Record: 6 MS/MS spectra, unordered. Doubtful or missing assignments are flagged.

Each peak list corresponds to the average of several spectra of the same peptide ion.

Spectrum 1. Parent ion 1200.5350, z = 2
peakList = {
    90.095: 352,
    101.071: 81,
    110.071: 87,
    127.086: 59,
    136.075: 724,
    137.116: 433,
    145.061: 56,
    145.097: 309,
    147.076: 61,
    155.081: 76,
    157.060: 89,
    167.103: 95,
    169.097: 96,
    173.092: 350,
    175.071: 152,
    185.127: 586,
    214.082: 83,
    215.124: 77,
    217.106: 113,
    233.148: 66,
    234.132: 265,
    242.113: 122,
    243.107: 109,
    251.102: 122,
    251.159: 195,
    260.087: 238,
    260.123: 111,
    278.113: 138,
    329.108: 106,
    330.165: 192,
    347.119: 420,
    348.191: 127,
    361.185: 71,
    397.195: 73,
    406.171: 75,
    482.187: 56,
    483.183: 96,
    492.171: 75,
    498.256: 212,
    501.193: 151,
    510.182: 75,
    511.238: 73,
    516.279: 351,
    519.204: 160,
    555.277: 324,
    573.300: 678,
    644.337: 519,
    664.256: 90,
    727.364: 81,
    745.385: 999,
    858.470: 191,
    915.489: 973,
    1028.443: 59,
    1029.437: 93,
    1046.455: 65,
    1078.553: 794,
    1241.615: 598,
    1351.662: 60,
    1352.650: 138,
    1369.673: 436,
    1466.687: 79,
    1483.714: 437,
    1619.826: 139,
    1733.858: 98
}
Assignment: TASSGDYN[Deamidated]K[Deamidated]NQYYGITAGPAYR[Deamidated] (0.10) or TASSGDYNK[Deamidated]N[Deamidated]QYYGITAGPAYR[Deamidated] (0.10) or TASSGDYNK[Deamidated]N[Deamidated]Q[Deamidated]YYGITAGPAYR (0.10) or TASSGDYN[Deamidated]K[Deamidated]N[Deamidated]QYYGITAGPAYR (0.10) or another sequence or form (0.60)
Assignments for the first candidate: b_2 at 173.092 | b_3 at 260.123 | b_6 at 519.204 | b_2-H2O at 155.081 | b_3-H2O at 242.113 | b_6-H2O at 501.193 | b_7-H2O at 664.256 | a_2 at 145.097 | imm. Q at 101.071 | imm. Y at 136.075

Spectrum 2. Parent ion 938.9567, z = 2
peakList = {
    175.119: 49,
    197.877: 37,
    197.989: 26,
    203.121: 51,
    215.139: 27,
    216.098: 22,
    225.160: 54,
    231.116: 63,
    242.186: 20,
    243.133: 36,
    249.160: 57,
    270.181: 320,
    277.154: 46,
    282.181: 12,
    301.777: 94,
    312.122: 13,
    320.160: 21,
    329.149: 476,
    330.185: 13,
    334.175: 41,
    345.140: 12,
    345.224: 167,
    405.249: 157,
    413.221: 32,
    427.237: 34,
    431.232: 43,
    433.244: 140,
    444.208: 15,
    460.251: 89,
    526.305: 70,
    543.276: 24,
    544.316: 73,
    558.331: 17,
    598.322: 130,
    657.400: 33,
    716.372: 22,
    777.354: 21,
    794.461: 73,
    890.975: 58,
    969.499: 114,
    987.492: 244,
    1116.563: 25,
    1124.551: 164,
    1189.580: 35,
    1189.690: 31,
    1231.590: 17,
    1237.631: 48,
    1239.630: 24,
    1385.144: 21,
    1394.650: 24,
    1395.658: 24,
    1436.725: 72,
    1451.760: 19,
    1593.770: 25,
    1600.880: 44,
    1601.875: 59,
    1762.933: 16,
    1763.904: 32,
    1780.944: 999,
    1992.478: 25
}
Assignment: M[Oxidation]VVT[Phospho]LIHPIAMDDGLR (0.55) or MVVT[Phospho]LIH[Oxidation]PIAMDDGLR (0.30)
Assignments for the first candidate: y_1 at 175.119 | y_3 at 345.224 | y_4 at 460.251 | y_7 at 777.354 | y_10 at 1124.551 | y_11 at 1237.631 | b_3-CH4SO at 282.181

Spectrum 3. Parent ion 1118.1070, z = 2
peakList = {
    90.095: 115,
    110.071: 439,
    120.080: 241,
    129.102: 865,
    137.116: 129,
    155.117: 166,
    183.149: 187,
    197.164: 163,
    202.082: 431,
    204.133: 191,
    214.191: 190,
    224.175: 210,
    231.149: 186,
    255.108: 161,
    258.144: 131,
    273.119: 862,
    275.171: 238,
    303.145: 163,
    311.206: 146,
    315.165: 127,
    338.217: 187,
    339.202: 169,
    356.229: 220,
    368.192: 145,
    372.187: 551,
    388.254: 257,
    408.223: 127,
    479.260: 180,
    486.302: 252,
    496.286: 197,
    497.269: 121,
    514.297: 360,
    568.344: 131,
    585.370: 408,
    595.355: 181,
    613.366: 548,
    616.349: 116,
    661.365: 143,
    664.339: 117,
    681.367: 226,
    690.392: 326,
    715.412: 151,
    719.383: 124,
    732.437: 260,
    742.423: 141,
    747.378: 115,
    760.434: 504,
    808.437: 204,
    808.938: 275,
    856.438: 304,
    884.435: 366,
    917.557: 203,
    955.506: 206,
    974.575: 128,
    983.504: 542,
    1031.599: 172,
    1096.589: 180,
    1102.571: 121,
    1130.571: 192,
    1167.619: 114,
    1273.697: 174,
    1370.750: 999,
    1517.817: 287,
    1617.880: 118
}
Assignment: KLNSAVFPGGQGGPLM[Carbamidomethyl]HVIAGK (0.75) or KLNSAVFPGGQGGPLMH[Carbamidomethyl]VIAGK (0.15)
Source protein: Serine hydroxymethyltransferase (glyA, P0A825)
Assignments for the first candidate: y_2 at 204.133 | y_3 at 275.171 | y_4 at 388.254 | b_3 at 356.229 | b_5 at 514.297 | b_6 at 613.366 | b_7 at 760.434 | y_1-H2O at 129.102 | y_3-NH3 at 258.144 | b_2-H2O at 224.175 | b_3-H2O at 338.217 | b_3-NH3 at 339.202 | b_5-H2O at 496.286 | b_5-NH3 at 497.269 | b_6-H2O at 595.355 | b_7-H2O at 742.423 | a_2 at 214.191 | a_5 at 486.302 | a_6 at 585.370 | a_7 at 732.437 | int NSA-H2O at 255.108 | int NSA at 273.119 | int LNS at 315.165 | int NSAV at 372.187 | imm. H at 110.071 | imm. F at 120.080

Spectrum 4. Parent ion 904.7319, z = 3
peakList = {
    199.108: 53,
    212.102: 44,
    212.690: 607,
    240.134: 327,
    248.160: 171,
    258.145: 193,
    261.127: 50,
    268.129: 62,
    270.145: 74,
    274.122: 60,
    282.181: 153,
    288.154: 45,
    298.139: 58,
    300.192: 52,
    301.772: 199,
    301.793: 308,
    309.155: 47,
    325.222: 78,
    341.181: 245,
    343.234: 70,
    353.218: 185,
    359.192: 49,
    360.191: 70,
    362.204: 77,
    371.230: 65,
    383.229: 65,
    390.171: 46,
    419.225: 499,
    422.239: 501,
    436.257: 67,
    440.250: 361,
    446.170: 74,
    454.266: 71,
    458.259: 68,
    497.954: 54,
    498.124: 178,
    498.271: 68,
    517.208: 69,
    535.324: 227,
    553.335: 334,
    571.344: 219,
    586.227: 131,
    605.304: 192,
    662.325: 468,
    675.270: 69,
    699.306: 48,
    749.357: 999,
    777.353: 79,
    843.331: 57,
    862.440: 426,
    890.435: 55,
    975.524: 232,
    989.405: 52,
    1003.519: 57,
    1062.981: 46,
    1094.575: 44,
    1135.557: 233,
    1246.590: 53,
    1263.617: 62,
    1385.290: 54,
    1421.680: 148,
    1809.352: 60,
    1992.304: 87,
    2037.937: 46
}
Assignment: VASISLPTSCAS[Phospho]AGT[Phospho]QCLISGWGNTK (0.40) or VASISLPTS[Phospho]CASAGT[Phospho]QCLISGWGNTK (0.20) or VASISLPT[Phospho]SCASAGT[Phospho]QCLISGWGNTK (0.20) or VASISLPTS[Phospho]CAS[Phospho]AGTQCLISGWGNTK (0.05) or another sequence or form (0.15)
Assignments for the first candidate: y_2 at 248.160 | y_3 at 362.204 | y_4 at 419.225 | y_5 at 605.304 | y_6 at 662.325 | y_7 at 749.357 | y_8 at 862.440 | y_9 at 975.524 | b_3 at 258.145 | b_4 at 371.230 | b_5 at 458.259 | b_6 at 571.344 | b_3-H2O at 240.134 | b_4-H2O at 353.218 | b_5-H2O at 440.250 | b_6-H2O at 553.335 | a_4 at 343.234 | int PT at 199.108 | int SIS-H2O at 270.145 | int SIS at 288.154 | int ASIS at 359.192

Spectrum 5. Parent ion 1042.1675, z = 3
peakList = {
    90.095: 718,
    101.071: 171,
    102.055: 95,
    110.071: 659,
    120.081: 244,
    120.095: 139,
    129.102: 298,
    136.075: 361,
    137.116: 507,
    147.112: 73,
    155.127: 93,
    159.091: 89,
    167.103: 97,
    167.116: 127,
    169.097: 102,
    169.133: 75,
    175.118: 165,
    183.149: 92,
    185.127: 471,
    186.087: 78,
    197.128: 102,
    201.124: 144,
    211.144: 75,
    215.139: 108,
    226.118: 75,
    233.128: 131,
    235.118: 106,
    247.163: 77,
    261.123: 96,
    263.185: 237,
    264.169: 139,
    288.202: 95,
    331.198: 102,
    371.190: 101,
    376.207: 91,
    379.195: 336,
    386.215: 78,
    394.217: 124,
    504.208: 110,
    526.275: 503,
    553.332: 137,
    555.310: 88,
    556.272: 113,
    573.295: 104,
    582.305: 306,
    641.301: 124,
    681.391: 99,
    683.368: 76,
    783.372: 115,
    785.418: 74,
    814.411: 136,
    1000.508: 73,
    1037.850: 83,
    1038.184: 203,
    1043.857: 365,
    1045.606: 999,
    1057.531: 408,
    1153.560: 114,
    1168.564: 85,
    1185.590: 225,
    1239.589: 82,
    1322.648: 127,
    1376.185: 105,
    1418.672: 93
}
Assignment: KQEPYENVTLDVEEQHQGSVMQALGER[Label:13C(6)15N(4)] (0.90)
Elemental formula: C125[13C]6H208N34[15N]4O48S
Source protein: Large ribosomal subunit assembly factor BipA (bipA, P0DTT0)
Assignments: y_1 at 185.127 | y_3 at 371.190 | y_5 at 555.310 | y_6 at 683.368 | y_7 at 814.411 | y_9 at 1000.508 | y_10 at 1057.531 | y_11 at 1185.590 | y_12 at 1322.648 | y_1-H2O at 167.116 | y_11-NH3 at 1168.564 | b_2-H2O++ at 120.081 | b_4-H2O++ at 233.128 | int PYEN at 504.208 | imm. Q at 101.071 | imm. E at 102.055 | imm. H at 110.071 | imm. Y at 136.075

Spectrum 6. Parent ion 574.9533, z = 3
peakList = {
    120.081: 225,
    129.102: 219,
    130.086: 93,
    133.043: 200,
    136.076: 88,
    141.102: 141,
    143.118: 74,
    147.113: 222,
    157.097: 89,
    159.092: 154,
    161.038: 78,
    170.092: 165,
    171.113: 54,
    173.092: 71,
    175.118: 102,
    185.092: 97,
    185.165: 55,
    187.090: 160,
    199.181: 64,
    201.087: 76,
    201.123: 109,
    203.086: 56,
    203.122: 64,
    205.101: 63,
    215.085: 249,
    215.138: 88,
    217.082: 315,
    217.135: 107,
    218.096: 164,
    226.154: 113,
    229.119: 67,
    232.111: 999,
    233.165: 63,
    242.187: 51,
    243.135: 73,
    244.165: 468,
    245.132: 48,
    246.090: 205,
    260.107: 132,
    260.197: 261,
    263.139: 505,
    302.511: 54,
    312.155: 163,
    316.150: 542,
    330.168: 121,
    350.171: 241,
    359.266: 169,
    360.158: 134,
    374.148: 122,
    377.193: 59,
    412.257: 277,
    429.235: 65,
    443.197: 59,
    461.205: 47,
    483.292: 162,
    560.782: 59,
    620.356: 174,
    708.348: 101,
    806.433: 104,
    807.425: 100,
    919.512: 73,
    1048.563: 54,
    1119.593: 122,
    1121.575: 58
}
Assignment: C[Carbamidomethyl]VNMVAD[Methyl]LWHAPAPK (0.99)
Elemental formula: C77H119N21O20S2
Assignments: y_1 at 147.113 | y_2 at 244.165 | y_4 at 412.257 | y_5 at 483.292 | y_6 at 620.356 | y_7 at 806.433 | y_8 at 919.512 | y_9 at 1048.563 | y_10 at 1119.593 | b_2 at 260.107 | b_3 at 374.148 | y_1-H2O at 129.102 | y_1-NH3 at 130.086 | y_2-H2O at 226.154 | a_1 at 133.043 | a_2 at 232.111 | int HAPA at 377.193 | imm. W at 159.092 | y_7 iso1 at 807.425

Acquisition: The material is from Escherichia coli. Fragmentation method: HCD.